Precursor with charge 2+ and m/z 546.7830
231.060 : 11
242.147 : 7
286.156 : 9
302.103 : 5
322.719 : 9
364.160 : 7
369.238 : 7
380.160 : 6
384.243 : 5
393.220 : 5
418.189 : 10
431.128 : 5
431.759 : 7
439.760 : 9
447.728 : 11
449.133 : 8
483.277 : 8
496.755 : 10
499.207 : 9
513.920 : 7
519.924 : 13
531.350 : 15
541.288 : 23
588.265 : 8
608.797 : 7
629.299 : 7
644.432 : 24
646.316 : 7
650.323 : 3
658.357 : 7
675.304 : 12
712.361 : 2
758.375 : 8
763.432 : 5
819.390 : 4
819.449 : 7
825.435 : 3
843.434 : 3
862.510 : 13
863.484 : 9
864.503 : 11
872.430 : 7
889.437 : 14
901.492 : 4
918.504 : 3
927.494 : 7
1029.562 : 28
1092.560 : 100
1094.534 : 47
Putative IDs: {"DDAM[Oxidation]LLK[hydroxyisobutyryl]GK": "80%", "DDAM[Oxidation]LLKGK[hydroxyisobutyryl]": "10%"}
Positional isomers that this scan does not fully resolve.
From protein: 60 kDa heat shock protein, mitochondrial (Hspd1, P63038); Protein positions: 353-361; Observed mass: 1091.551 Da
Peaks accounted for (best match): precursor 1092.560, y5 644.432, y4 531.350, b7 889.437, y7 862.510, b6 675.304, b2 231.060, y5^2 322.719, b4 449.133, y7^2 431.759, b3 302.103, b4-H2O 431.128, b7-CH4SO 825.435

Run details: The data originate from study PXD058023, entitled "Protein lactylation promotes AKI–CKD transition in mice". The specimen is from Mus musculus. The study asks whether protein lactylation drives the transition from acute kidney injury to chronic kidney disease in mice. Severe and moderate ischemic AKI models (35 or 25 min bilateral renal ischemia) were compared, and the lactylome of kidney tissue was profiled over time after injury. Conditions of this sample: material: kidney. Cleaved with trypsin. MS instrument: timsTOF Pro. Fragments with a clear isotope pattern were recalculated as singly charged ions.